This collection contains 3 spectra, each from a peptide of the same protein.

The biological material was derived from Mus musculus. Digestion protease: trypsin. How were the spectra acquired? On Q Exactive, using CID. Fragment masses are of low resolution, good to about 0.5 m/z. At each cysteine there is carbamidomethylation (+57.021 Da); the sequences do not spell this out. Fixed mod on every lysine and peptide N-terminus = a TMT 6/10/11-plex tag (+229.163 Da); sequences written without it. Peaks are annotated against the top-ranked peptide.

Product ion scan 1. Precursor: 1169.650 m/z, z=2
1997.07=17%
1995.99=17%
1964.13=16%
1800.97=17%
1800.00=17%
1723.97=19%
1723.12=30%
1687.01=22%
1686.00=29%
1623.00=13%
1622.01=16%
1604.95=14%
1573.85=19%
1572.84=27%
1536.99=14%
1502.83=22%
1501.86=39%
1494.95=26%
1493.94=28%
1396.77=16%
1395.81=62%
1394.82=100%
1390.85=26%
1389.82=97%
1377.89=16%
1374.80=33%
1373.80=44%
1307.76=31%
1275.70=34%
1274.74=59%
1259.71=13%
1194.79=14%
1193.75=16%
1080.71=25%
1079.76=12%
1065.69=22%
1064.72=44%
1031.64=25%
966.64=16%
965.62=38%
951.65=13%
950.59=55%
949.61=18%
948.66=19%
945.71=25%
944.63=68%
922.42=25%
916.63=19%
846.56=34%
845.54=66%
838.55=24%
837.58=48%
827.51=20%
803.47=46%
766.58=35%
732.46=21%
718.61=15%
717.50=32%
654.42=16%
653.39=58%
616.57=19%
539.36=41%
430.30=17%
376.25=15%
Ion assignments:
- 376.25: y1
- 539.36: y2
- 653.39: y3
- 766.58: y4
- 837.58: y5
- 965.62: y6
- 1064.72: y7
- 1193.75: y8
- 1307.76: y9
- 1394.82: y10
- 1493.94: y11
- 1622.01: y12
- 1723.12: y13
- 1995.99: y15
- 430.30: b2
- 616.57: b3
- 717.50: b4
- 845.54: b5
- 944.63: b6
- 1031.64: b7
- 1274.74: b9
- 1373.80: b10
- 1501.86: b11
- 1572.84: b12
- 1686.00: b13
- 1800.00: b14
- 948.66: y6-17
- 1377.89: y10-17
- 1604.95: y12-17
- 827.51: b5-18
- 916.63: a6
- 654.42: y3 13C
- 718.61: b4 13C
- 838.55: y5 13C
- 846.56: b5 13C
- 945.71: b6 13C
- 966.64: y6 13C
- 1065.69: y7 13C
- 1194.79: y8 13C
- 1275.70: b9 13C
- 1374.80: b10 13C
- 1395.81: y10 13C
- 1494.95: y11 13C
- 1502.83: b11 13C
- 1573.85: b12 13C
- 1623.00: y12 13C
- 1687.01: b13 13C
- 1723.97: y13 13C
- 1800.97: b14 13C
- 1997.07: y15 13C
Best match: LSWTQVSNEVQALNYK
How sure: 99%

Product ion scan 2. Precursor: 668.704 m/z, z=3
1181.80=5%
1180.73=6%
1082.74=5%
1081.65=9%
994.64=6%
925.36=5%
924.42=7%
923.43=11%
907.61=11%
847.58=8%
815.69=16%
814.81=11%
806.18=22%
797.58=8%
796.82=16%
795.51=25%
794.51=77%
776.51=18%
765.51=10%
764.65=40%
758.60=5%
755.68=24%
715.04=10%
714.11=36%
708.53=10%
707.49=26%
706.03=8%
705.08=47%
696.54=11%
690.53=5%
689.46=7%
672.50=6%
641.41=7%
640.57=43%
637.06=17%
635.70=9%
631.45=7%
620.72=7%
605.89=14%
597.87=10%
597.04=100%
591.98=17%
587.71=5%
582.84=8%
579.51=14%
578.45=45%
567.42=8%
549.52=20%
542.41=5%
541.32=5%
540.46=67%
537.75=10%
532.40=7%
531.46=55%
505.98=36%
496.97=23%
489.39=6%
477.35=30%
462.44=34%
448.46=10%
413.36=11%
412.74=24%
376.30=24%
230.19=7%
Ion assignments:
- 376.30: y1
- 477.35: y2
- 578.45: y3
- 707.49: y4
- 794.51: y5
- 907.61: y6
- 994.64: y7
- 1081.65: y8
- 1180.73: y9
- 567.42: b3
- 696.54: b4
- 412.74: b5^2
- 923.43: b6
- 462.44: b6^2
- 505.98: b7^2
- 549.52: b8^2
- 605.89: b9^2
- 714.11: b11^2
- 764.65: b12^2
- 814.81: b13^2
- 689.46: y4-18
- 776.51: y5-18
- 496.97: b7-18^2
- 540.46: b8-18^2
- 597.04: b9-18^2
- 640.57: b10-18^2
- 705.08: b11-18^2
- 755.68: b12-18^2
- 806.18: b13-18^2
- 579.51: y3 13C
- 708.53: y4 13C
- 795.51: y5 13C
- 924.42: b6 13C
- 1082.74: y8 13C
- 1181.80: y9 13C
Best match: SIHEQVSSISETTK
How sure: 99%

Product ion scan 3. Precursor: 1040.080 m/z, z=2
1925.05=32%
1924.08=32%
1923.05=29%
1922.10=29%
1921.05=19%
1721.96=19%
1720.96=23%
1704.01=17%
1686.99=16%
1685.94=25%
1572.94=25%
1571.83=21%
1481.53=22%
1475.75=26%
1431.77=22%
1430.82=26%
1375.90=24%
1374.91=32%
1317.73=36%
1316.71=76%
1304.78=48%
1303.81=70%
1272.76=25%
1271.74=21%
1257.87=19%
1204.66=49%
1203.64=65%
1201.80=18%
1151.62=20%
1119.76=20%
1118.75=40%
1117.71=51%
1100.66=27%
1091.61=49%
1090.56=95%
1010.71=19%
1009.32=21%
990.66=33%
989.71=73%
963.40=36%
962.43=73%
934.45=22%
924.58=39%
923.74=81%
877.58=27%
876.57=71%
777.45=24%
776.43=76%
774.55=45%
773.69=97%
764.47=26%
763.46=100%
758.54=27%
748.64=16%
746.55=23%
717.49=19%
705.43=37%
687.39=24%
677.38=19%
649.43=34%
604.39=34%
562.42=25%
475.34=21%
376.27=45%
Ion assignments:
- 376.27: y1
- 562.42: y3
- 649.43: y4
- 763.46: y5
- 876.57: y6
- 989.71: y7
- 1117.71: y8
- 1303.81: y9
- 1374.91: y10
- 1475.75: y11
- 1720.96: y14
- 604.39: b4
- 705.43: b5
- 776.43: b6
- 962.43: b7
- 1090.56: b8
- 1203.64: b9
- 1316.71: b10
- 1430.82: b11
- 1100.66: y8-17
- 687.39: b5-18
- 758.54: b6-18
- 1685.94: b14-18
- 677.38: a5
- 475.34: y2 or a3
- 1704.01: b14 or y14-17
- 764.47: y5 13C
- 777.45: b6 13C
- 877.58: y6 13C
- 963.40: b7 13C
- 990.66: y7 13C
- 1091.61: b8 13C
- 1118.75: y8 13C
- 1204.66: b9 13C
- 1304.78: y9 13C
- 1317.73: b10 13C
- 1375.90: y10 13C
- 1431.77: b11 13C
- 1686.99: b14-18 13C
- 1721.96: y14 13C
Best match: ESGTTAWQLINSSVK
How sure: 99%

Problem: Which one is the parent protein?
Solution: Titin (Ttn, A2ASS6).